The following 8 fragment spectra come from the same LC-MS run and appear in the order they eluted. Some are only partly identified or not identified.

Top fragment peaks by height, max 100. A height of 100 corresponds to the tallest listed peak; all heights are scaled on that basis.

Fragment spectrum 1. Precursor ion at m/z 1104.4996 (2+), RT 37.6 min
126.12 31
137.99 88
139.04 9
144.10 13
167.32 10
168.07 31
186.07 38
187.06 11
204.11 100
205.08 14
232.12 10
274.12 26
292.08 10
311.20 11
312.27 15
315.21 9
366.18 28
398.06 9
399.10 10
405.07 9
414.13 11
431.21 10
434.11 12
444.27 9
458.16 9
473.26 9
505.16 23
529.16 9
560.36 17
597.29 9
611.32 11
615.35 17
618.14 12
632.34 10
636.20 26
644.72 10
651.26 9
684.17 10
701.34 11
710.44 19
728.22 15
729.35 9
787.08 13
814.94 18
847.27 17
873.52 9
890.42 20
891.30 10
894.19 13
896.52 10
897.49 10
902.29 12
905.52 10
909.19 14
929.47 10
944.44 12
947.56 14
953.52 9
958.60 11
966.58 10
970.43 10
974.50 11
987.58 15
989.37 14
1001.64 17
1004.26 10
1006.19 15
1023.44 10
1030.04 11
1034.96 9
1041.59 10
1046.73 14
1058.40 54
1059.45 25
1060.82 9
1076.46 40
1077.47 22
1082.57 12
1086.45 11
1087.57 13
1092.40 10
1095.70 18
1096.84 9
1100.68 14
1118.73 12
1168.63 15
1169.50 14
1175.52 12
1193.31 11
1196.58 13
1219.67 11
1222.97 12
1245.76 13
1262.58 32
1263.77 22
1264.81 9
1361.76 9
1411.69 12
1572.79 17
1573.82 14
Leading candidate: MSGEC[Carbamidomethyl]APNVSVSVSTSHTTISG
Estimated probability: 0.99
Cleavages seen: 9 of 21
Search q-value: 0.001
Species: Homo sapiens
Measured neutral mass: 2206.985 Da
Order not shown by the fragments: M1-E4, C5-A6, P7-N8, S14-S16, H17-G22
Fragment matches:
615.35: y6
890.42: y9
989.37: y10
1076.46: y11
1175.52: y12
1262.58: y13
1361.76: y14
1572.79: y16
787.08: y16²⁺
405.07: b4
636.20: b6
847.27: b8
597.29: y6-H2O
618.14: b6-H2O
1095.70: precursor-H2O²⁺
891.30: y9+i
1077.47: y11+i
1263.77: y13+i
1573.82: y16+i

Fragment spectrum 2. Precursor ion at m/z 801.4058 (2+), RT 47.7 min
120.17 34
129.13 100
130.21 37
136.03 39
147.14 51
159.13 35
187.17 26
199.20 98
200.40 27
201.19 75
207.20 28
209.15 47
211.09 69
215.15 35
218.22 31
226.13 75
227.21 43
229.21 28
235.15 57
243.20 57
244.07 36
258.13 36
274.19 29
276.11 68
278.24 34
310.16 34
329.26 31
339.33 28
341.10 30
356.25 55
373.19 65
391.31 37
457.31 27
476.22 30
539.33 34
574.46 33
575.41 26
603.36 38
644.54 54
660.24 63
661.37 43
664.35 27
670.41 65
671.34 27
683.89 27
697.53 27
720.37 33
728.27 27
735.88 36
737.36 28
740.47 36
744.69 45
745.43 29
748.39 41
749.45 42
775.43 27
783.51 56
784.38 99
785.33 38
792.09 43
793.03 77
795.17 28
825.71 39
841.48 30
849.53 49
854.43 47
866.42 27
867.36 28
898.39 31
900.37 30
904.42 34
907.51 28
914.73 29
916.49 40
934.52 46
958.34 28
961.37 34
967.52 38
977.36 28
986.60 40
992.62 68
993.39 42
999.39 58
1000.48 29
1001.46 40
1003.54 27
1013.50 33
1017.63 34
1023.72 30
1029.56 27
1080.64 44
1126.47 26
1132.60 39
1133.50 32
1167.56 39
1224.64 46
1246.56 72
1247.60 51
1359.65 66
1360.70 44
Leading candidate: NKLNDLEDALQ[Deamidated]Q[Deamidated]AK
Estimated probability: 0.99
Cleavages seen: 11 of 13
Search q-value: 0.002
Species: Homo sapiens
Measured neutral mass: 1600.797 Da
Order not shown by the fragments: N1-K2
Fragment matches:
147.14: y1
218.22: y2
476.22: y4
660.24: y6
775.43: y7
904.42: y8
1017.63: y9
1132.60: y10
1246.56: y11
1359.65: y12
243.20: b2
356.25: b3
1013.50: b9
1126.47: b10
129.13: y1-H2O
226.13: b2-NH3
339.33: b3-NH3
215.15: a2
1133.50: y10+i
1247.60: y11+i
1360.70: y12+i

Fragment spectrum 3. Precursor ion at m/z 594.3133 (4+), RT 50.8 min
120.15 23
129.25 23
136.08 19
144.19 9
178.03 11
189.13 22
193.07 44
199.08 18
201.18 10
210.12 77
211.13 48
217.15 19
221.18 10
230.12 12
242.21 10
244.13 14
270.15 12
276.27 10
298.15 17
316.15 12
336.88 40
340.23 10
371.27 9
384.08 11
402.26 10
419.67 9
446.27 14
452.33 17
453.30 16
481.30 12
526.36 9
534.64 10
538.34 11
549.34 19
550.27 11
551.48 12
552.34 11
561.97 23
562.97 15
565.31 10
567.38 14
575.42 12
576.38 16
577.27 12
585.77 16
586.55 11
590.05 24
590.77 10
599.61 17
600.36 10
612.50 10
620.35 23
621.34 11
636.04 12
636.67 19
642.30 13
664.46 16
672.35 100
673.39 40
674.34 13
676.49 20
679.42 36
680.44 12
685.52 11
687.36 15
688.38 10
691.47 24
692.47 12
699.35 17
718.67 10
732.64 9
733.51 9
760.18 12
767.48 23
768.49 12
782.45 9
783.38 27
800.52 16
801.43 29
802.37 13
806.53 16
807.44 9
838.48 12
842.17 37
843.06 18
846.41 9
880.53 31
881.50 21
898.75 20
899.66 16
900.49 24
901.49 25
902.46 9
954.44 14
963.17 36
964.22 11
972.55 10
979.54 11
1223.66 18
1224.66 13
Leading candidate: GYTQQ[Deamidated]LAFRQPSSAFAAFVKR
Estimated probability: 0.80
Lower-ranked matches: GYTQ[Deamidated]QLAFRQPSSAFAAFVKR (0.15)
Positional isomers that this scan does not fully resolve.
Species: Homo sapiens
Measured neutral mass: 2373.224 Da
Fragment matches (best match):
402.26: y3
549.34: y4
620.35: y5
691.47: y6
838.48: y7
590.77: y11²⁺
806.53: y14²⁺
842.17: y15²⁺
898.75: y16²⁺
963.17: y17²⁺
221.18: b2
979.54: y9-NH3
193.07: a2
120.15: imm F
136.08: imm Y
621.34: y5+i

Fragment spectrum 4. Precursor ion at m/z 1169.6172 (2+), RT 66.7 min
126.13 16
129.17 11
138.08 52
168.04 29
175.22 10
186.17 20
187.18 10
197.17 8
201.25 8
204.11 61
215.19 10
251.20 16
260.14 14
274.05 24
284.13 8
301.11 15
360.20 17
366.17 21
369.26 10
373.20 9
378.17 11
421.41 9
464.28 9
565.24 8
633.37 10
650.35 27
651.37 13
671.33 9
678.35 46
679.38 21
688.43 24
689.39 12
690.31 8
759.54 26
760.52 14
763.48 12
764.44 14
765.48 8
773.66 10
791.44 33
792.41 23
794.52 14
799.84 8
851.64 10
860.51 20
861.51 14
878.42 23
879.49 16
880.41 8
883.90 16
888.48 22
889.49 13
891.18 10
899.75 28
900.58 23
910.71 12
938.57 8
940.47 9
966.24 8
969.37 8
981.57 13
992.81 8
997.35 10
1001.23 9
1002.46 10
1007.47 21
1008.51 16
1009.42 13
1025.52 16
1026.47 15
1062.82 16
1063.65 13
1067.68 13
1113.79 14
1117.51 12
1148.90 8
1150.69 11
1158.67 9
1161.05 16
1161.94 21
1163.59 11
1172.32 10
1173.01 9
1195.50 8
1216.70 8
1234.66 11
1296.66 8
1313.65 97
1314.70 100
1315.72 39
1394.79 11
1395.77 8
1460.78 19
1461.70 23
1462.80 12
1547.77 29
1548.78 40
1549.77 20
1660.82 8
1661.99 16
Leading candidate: ITYYHLSFPTNIQ[Deamidated]APAVVFR
Estimated probability: 0.95
Cleavages seen: 11 of 19
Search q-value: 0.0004
Species: Homo sapiens
Measured neutral mass: 2337.220 Da
Order not shown by the fragments: I1-T2, Y4-H5, T10-I12, P15-F19
Fragment matches:
175.22: y1
688.43: y6
759.54: y7
888.48: y8
1216.70: y11
1313.65: y12
1460.78: y13
1547.77: y14
1660.82: y15
215.19: b2
378.17: b3
678.35: b5
791.44: b6
878.42: b7
1025.52: b8
1296.66: y12-NH3
197.17: b2-H2O
360.20: b3-H2O
860.51: b7-H2O
1007.47: b8-H2O
650.35: a5
763.48: a6
1195.50: a10
679.38: b5+i
689.39: y6+i
760.52: y7+i
879.49: b7+i
889.49: y8+i
1008.51: b8-H2O+i
1314.70: y12+i

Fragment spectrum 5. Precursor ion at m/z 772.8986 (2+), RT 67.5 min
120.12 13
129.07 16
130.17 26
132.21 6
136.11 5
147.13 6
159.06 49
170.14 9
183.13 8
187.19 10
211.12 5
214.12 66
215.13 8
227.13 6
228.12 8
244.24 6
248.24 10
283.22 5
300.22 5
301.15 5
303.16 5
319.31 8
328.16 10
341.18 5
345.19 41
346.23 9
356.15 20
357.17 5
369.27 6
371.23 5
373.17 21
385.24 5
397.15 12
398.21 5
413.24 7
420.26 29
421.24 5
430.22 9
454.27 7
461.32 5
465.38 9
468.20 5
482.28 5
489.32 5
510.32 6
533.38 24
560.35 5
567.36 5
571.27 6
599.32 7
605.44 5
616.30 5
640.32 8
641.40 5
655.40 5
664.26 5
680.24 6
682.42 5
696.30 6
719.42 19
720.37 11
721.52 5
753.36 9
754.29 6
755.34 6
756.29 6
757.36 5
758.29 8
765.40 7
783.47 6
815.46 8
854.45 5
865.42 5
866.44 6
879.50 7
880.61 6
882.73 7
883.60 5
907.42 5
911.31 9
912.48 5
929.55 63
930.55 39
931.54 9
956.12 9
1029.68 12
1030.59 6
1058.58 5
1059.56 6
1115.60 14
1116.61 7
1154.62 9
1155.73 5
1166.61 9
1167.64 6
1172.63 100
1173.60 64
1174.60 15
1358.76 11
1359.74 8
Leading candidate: WWGGQ[Deamidated]PLWITATK
Estimated probability: 0.99
Cleavages seen: 11 of 12
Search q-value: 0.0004
Species: Homo sapiens
Measured neutral mass: 1543.783 Da
Order not shown by the fragments: P6-L7
Fragment matches:
147.13: y1
248.24: y2
319.31: y3
420.26: y4
533.38: y5
719.42: y6
929.55: y8
465.38: y8²⁺
1058.58: y9
1115.60: y10
1172.63: y11
1358.76: y12
373.17: b2
430.22: b3
616.30: b5
129.07: y1-H2O
130.17: y1-NH3
815.46: y7-NH3
1154.62: y11-H2O
356.15: b2-NH3
599.32: b5-NH3
696.30: b6-NH3
345.19: a2
357.17: b2-NH3+i
421.24: y4+i
720.37: y6+i
930.55: y8+i
1116.61: y10+i
1155.73: y11-H2O+i
1173.60: y11+i
1359.74: y12+i

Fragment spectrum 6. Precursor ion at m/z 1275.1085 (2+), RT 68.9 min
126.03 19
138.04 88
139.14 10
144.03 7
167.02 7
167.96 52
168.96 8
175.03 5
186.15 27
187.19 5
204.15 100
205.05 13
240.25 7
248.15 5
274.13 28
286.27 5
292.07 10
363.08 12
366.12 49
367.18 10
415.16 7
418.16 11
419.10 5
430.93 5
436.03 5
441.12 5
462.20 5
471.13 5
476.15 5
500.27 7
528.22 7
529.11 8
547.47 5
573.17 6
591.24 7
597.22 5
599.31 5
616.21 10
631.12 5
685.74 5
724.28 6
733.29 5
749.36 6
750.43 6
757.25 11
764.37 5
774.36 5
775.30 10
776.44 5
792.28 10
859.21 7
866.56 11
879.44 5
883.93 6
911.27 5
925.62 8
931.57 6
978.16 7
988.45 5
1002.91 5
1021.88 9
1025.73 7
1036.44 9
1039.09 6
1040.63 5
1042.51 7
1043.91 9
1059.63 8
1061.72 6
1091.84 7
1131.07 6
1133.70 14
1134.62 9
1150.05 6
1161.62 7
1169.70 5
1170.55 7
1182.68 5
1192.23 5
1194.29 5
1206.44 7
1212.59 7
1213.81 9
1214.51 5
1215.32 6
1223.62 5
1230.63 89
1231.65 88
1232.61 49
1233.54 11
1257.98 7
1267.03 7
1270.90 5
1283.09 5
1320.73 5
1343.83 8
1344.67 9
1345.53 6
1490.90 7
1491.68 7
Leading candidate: SC[Carbamidomethyl]DVESNPGIFLPPGTQ[Deamidated]AEFNLR
Estimated probability: 0.60
Lower-ranked matches: SC[Carbamidomethyl]DVESNPGIFLPPGTQAEFN[Deamidated]LR (0.25)
Positional isomers that this scan does not fully resolve.
Species: Homo sapiens
Measured neutral mass: 2548.202 Da
Fragment matches (best match):
175.03: y1
749.36: y6
1036.44: y9
1133.70: y10
1230.63: y11
616.21: y11²⁺
1343.83: y12
1490.90: y13
248.15: b2
363.08: b3
462.20: b4
591.24: b5
792.28: b7
1059.63: b10
1206.44: b11
1212.59: y11-H2O
573.17: b5-H2O
774.36: b7-H2O
775.30: b7-NH3
1042.51: b10-NH3
764.37: a7
776.44: b7-NH3+i
1134.62: y10+i

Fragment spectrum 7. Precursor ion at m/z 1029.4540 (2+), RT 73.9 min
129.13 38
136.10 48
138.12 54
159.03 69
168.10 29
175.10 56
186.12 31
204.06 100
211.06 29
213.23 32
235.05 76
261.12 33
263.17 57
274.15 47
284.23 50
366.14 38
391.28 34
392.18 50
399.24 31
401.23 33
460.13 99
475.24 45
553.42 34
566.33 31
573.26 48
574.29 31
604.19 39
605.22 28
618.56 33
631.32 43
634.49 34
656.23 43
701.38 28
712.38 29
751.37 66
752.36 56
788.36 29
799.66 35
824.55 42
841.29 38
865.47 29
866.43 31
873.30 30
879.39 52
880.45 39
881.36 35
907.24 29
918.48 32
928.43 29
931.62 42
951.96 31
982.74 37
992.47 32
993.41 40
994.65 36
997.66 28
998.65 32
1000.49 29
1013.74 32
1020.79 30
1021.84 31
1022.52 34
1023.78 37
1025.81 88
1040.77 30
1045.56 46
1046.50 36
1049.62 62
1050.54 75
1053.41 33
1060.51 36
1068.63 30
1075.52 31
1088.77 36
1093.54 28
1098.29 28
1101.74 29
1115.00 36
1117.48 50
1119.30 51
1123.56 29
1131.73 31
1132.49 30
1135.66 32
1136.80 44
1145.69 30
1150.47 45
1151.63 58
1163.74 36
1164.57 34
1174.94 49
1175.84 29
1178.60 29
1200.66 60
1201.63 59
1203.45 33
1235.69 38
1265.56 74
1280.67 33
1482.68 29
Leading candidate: DFQWTDNTGLQ[Deamidated]FENWR
Estimated probability: 0.45
Lower-ranked matches: DFQWTDN[Deamidated]TGLQFENWR (0.35); DFQ[Deamidated]WTDNTGLQFENWR (0.10)
Positional isomers that this scan does not fully resolve.
Species: Homo sapiens
Measured neutral mass: 2056.893 Da
Fragment matches (best match):
175.10: y1
475.24: y3
604.19: y4
751.37: y5
880.45: y6
993.41: y7
1050.54: y8
1151.63: y9
1265.56: y10
263.17: b2
391.28: b3
907.24: b7
1178.60: b10
235.05: a2
1020.79: precursor-H2O²⁺
159.03: imm W

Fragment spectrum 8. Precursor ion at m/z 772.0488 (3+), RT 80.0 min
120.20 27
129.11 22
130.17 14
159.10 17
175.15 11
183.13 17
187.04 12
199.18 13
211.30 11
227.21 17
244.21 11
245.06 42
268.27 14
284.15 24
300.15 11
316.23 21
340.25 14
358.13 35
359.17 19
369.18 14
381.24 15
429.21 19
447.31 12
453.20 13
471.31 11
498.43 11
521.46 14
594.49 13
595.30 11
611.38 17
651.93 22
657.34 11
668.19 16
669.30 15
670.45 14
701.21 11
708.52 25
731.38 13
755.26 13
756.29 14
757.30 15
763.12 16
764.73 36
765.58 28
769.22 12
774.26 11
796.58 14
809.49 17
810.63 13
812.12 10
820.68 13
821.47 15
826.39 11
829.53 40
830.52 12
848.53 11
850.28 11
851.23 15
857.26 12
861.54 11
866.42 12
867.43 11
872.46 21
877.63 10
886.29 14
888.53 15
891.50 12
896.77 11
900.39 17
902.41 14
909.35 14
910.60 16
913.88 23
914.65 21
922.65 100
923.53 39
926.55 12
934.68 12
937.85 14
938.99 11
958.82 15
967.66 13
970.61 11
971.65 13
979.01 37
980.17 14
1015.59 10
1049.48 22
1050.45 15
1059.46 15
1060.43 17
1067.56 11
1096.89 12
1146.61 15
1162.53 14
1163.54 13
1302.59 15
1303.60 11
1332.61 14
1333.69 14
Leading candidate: EDLIWELLNQ[Deamidated]AQEHFGKDK
Estimated probability: 0.45
Lower-ranked matches: EDLIWELLN[Deamidated]QAQEHFGKDK (0.35); EDLIWELLNQAQ[Deamidated]EHFGKDK (0.15)
Positional isomers that this scan does not fully resolve.
Species: Homo sapiens
Measured neutral mass: 2313.125 Da
Fragment matches (best match):
447.31: y4
731.38: y6
1059.46: y9
1302.59: y11
651.93: y11²⁺
708.52: y12²⁺
764.73: y13²⁺
829.53: y14²⁺
922.65: y15²⁺
979.01: y16²⁺
245.06: b2
358.13: b3
471.31: b4
657.34: b5
934.68: b15²⁺
129.11: y1-H2O
453.20: b4-H2O
120.20: imm F
159.10: imm W
1303.60: y11+i

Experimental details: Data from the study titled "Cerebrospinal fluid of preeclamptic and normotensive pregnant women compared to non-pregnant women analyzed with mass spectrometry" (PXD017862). Source species: Homo sapiens. CSF (1 mL) taken before anesthetic administration, centrifuged within one hour, stored at -80 °C; label-free LC-MS/MS on an Orbitrap Fusion Lumos. Experimental condition: material: cerebrospinal fluid. enzyme=trypsin. Peptides were fragmented with HCD and the spectra were recorded on Orbitrap Fusion Lumos. MS2 resolution: low (0.5 m/z tolerance).